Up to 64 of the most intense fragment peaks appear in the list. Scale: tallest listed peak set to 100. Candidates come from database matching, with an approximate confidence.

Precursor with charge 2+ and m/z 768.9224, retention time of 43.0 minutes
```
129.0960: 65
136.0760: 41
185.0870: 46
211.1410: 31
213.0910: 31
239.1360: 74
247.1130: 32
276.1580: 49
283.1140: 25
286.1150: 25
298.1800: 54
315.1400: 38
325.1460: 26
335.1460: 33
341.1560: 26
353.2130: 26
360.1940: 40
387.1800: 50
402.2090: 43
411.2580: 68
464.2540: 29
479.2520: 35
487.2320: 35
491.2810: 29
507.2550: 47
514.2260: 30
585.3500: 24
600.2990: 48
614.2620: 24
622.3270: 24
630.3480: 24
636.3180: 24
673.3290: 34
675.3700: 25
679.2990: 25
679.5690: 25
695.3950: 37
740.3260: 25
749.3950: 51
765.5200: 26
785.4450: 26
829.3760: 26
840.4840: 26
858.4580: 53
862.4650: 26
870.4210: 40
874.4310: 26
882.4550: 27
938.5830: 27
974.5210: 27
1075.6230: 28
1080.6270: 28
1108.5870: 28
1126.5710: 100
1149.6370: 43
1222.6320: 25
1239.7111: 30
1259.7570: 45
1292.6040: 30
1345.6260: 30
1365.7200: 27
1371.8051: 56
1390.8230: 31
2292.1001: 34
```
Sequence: SPLLYTLIEKTMQ (prob. 0.99)
Mods: none; Chemical formula: C70H117N15O21S; Monoisotopic mass: 1535.8269 Da; Precursor error: +2.2 ppm; Intensity explained: 29%; Neutral mass: 1535.830 Da; Order not shown by the fragments: S1-P2, Y5-T6, K10-T11, M12-Q13
Annotated peaks:
```
129.0960: 65 (?)
136.0760: 41 (immonium Y)
185.0870: 46 (b2)
211.1410: 31 (?)
213.0910: 31 (?)
239.1360: 74 (?)
247.1130: 32 (?)
276.1580: 49 (?)
283.1140: 25 (?)
286.1150: 25 (?)
298.1800: 54 (b3)
315.1400: 38 (?)
325.1460: 26 (?)
335.1460: 33 (?)
341.1560: 26 (?)
353.2130: 26 (?)
360.1940: 40 (?)
387.1800: 50 (?)
402.2090: 43 (?)
411.2580: 68 (b4)
464.2540: 29 (?)
479.2520: 35 (?)
487.2320: 35 (?)
491.2810: 29 (internal-LLYT)
507.2550: 47 (y4)
514.2260: 30 (?)
585.3500: 24 (?)
600.2990: 48 (?)
614.2620: 24 (?)
622.3270: 24 (?)
630.3480: 24 (b11²⁺)
636.3180: 24 (y5)
673.3290: 34 (?)
675.3700: 25 (b6)
679.2990: 25 (?)
679.5690: 25 (?)
695.3950: 37 (?)
740.3260: 25 (?)
749.3950: 51 (y6)
765.5200: 26 (?)
785.4450: 26 (?)
829.3760: 26 (?)
840.4840: 26 (?)
858.4580: 53 (?)
862.4650: 26 (y7)
870.4210: 40 (?)
874.4310: 26 (?)
882.4550: 27 (?)
938.5830: 27 (?)
974.5210: 27 (?)
1075.6230: 28 (?)
1080.6270: 28 (?)
1108.5870: 28 (y9-H2O)
1126.5710: 100 (y9)
1149.6370: 43 (?)
1222.6320: 25 (y10-NH3)
1239.7111: 30 (y10)
1259.7570: 45 (b11)
1292.6040: 30 (?)
1345.6260: 30 (?)
1365.7200: 27 (?)
1371.8051: 56 (?)
1390.8230: 31 (?)
2292.1001: 34 (?)
```

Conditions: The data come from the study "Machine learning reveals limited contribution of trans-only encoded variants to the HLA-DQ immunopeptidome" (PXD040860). The sample was sourced from Homo sapiens. The experiment did not involve protease digestion of the sample. Mass spectrometer: TripleTOF 5600.